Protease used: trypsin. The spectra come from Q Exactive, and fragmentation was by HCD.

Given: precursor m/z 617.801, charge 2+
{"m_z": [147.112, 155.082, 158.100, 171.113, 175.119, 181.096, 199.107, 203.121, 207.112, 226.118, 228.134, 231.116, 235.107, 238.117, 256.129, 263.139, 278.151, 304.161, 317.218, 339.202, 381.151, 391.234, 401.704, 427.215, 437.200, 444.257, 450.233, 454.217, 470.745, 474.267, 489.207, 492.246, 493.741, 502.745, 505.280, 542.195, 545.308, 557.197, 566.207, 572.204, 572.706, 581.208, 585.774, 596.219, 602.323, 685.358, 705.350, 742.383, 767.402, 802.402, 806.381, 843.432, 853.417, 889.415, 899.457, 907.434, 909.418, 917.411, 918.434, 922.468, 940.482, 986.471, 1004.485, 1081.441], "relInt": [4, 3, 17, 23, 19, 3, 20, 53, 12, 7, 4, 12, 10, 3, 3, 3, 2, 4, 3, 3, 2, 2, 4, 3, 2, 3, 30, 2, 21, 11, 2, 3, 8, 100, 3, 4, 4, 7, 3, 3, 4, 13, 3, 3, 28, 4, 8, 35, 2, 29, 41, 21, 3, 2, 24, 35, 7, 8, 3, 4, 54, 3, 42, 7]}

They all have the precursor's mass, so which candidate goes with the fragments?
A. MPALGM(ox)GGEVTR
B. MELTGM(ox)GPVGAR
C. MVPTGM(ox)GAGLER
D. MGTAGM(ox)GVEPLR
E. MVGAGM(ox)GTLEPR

MVPTGM(ox)GAGLER, option C. For the b and y ions, the match counts are 1 for A, 1 for B, 11 for C, 1 for D and 4 for E.

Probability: 99%
Fragment assignments: [(171.113, "internal GL"), (175.119, "y1"), (181.096, "internal PT-H2O"), (199.107, "internal PT"), (203.121, "a2"), (231.116, "b2"), (238.117, "internal PTG-H2O"), (256.129, "internal PTG"), (304.161, "y2"), (454.217, "y9^2"), (470.745, "y10-CH4SO^2"), (474.267, "y4"), (493.741, "y10-H2O^2"), (502.745, "y10^2"), (545.308, "y5"), (602.323, "y6"), (685.358, "y7-CH4SO"), (742.383, "y8-CH4SO"), (806.381, "y8"), (843.432, "y9-CH4SO"), (889.415, "y9-H2O"), (907.434, "y9"), (940.482, "y10-CH4SO"), (986.471, "y10-H2O"), (1004.485, "y10")]